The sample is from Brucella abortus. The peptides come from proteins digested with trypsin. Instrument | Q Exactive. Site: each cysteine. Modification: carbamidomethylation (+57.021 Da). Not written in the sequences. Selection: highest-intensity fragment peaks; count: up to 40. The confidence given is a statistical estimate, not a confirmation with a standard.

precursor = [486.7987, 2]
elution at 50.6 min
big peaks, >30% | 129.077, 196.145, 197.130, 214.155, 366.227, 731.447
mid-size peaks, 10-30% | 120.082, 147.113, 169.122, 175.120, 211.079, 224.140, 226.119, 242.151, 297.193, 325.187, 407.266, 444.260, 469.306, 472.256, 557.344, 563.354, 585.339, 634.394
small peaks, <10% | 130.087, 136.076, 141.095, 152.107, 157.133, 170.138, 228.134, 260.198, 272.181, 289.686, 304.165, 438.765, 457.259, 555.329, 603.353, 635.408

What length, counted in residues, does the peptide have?
9 residues.

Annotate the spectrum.
| m/z | ion |
|---|---|
| 731.45 | y7 |
| 214.16 | a2 |
| 366.23 | y7 2+ |
| 472.26 | internal PAGVF |
| 325.19 | internal PAGV |
| 634.39 | y6 |
| 407.27 | y3 |
| 563.35 | y5 |
| 226.12 | internal PAG |
| 224.14 | b2-H2O |
| 585.34 | internal PAGVFL |
| 147.11 | y1 |
| 120.08 | immonium F |
| 242.15 | b2 |
| 130.09 | y1-NH3 |
| 304.17 | internal GVF |
| 260.20 | y2 |
| 228.13 | internal AGV |

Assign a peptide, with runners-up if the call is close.
QIPAGVFLK - 99%

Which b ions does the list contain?
b2.

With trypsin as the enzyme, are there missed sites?
The peptide contains none.

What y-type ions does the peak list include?
y1, y2, y3, y5, y6 and y7.

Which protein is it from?
Putrescine-binding periplasmic protein (BruAb1_1599, Q57BR1), residues 91 to 99.